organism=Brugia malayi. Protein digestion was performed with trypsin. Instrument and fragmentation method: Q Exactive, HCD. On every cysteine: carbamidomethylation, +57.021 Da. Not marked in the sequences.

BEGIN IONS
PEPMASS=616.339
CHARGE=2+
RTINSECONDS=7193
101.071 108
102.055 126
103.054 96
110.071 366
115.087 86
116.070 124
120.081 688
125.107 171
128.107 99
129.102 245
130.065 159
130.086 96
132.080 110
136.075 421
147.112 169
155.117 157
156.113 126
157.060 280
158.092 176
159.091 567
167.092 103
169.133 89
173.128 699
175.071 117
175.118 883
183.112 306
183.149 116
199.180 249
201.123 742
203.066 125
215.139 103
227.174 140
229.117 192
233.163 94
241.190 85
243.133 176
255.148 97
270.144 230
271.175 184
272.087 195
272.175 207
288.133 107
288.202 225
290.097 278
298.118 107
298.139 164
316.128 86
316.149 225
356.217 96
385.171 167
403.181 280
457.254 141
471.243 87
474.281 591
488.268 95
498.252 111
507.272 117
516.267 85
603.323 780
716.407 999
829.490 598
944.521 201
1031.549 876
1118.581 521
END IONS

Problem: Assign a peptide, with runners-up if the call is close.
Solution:
1. LSSDLLEWIR: 99%

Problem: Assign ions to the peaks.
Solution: imm. E 102.055, int SS-H2O 157.060, y1-NH3 158.092, imm. W 159.091, a2 173.128, int SS 175.071, y1 175.118, b2-H2O 183.112, int LL-CO 199.180, b2 201.123, int SD 203.066, int LE-CO 215.139, int LL 227.174, int DL 229.117, int LE 243.133, b3-H2O 270.144, y2-NH3 271.175, int SSD-H2O 272.087, int EW-CO 288.133, y2 288.202, int SSD 290.097, int EW-H2O 298.118, int SDL-H2O 298.139, int EW 316.128, int SDL 316.149, int LLE 356.217, b4-H2O 385.171, b4 403.181, y3-NH3 457.254, int DLLE 471.243, y3 474.281, a5 488.268, b5-H2O 498.252, y8-H2O^2 507.272, b5 516.267, y4 603.323, y5 716.407, y6 829.490, y7 944.521, y8 1031.549, y9 1118.581

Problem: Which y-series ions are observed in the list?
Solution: y1, y2, y3, y4, y5, y6, y7, y8 and y9.